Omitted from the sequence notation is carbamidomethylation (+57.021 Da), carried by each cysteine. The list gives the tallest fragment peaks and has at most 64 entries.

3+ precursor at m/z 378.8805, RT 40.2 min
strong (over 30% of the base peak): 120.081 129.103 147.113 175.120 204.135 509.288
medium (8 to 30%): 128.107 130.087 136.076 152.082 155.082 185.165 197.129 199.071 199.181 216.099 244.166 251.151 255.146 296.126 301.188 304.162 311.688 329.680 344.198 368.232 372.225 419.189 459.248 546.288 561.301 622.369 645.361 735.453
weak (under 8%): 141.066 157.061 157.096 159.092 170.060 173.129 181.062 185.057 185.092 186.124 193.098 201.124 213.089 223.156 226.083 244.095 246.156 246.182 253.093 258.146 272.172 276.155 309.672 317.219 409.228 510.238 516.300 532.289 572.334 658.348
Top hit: NEGVIIHAGPK (confidence 0.99)
Calculated monoisotopic mass: 1133.6193 Da
Mass error: +0.3 ppm
Explained intensity: 43%
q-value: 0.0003
Precursor neutral mass: 1133.620 Da
Order not shown by the fragments: N1-E2, G3-V4
Annotation:
m/z 129.103: y1-H2O
m/z 130.087: y1-NH3
m/z 147.113: y1
m/z 216.099: a2
m/z 226.083: b2-H2O
m/z 244.095: b2
m/z 244.166: y2
m/z 255.146: y5 2+
m/z 301.188: y3
m/z 311.688: y6 2+
m/z 368.232: y7 2+
m/z 372.225: y4
m/z 509.288: y5
m/z 622.369: y6
m/z 735.453: y7

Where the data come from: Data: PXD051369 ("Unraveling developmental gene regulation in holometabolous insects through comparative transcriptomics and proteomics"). Taxon: Bombyx mori. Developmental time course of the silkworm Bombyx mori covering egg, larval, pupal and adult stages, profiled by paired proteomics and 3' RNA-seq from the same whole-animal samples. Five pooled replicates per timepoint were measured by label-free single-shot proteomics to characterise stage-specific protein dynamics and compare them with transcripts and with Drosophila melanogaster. Sample details: material: whole animal; time: pupa, day 3 post-pupation; stage: pupa. Enzyme used for proteolysis: trypsin. Acquisition: HCD on Orbitrap Exploris 480.